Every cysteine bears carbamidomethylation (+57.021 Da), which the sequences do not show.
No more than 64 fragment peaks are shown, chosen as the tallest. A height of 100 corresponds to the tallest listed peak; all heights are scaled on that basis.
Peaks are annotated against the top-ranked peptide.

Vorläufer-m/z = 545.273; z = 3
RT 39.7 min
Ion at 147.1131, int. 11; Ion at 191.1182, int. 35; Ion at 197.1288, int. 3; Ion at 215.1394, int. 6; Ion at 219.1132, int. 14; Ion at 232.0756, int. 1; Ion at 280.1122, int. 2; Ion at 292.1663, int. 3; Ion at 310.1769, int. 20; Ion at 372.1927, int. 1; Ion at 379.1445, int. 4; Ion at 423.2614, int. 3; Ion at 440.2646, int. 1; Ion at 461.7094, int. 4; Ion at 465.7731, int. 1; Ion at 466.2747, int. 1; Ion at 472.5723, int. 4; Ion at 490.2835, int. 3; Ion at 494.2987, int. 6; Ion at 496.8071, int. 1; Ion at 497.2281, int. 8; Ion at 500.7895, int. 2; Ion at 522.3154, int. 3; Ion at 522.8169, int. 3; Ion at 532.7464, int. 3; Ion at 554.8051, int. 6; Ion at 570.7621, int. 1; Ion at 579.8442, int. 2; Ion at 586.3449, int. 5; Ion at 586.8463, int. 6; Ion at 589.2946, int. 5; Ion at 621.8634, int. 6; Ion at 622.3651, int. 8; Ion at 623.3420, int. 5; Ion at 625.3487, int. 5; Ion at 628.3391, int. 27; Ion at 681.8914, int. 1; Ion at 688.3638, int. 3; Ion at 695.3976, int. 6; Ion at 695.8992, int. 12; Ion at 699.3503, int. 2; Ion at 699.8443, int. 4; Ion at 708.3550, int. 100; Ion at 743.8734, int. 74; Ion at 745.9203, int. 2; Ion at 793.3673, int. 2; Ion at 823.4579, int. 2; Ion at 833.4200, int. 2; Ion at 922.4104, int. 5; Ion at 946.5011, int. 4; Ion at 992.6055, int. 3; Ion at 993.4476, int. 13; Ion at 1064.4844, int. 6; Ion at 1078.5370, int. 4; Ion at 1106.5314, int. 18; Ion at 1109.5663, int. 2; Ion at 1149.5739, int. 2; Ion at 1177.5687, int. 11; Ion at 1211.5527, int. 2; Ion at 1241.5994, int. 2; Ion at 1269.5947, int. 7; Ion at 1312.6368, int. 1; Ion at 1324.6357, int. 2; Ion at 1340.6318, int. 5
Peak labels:
- 708.3550: y11(2+)
- 743.8734: y12(2+)
- 191.1182: a2
- 628.3391: y10(2+)
- 310.1769: y2
- 219.1132: b2
- 147.1131: y1
- 494.2987: y4
- 554.8051: y9(2+)
- 623.3420: y5
- 472.5723: y11(3+)
- 379.1445: b3
- 699.8443: y11-17(2+)
- 490.2835: y8(2+)
- 423.2614: y3
- 292.1663: y2-18
- 699.3503: y11-18(2+)
- 1211.5527: b10
- 1324.6357: b11
- 823.4579: y7
- 570.7621: b9(2+)
- 232.0756: internal-AC
Call: FACFERTVEALYK (very strong)
Chemical formula: C75H112N18O21S | Share of listed intensity explained: 64% | Bonds covered: 11 of 12 | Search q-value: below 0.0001 | Precursor neutral mass: 1632.797 Da | Stretches of unproven order: T7-V8

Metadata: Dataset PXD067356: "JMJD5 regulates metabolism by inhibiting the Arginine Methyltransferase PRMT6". Species in the dataset: Homo sapiens and Mus musculus. The sample: genotype: JMJD5 catalytically dead mutant. Cleavage enzyme: trypsin. Instrument and fragmentation method: Orbitrap Fusion Lumos, HCD.